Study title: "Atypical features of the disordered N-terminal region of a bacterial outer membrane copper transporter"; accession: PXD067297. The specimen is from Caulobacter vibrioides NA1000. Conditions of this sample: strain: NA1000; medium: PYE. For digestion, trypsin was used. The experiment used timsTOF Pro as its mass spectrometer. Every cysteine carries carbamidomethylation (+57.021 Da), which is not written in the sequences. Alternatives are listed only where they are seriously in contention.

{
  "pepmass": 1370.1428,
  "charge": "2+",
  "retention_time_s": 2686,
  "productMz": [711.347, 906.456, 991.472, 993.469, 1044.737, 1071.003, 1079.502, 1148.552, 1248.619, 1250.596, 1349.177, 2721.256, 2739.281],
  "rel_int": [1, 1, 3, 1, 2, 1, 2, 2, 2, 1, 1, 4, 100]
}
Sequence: AVDSLGGQYWTAEDVGVSPSDLESTR
Probability: 0.60
Precursor neutral mass: 2738.271 Da
Labelled peaks:
* 991.472 = y9
* 2739.281 = precursor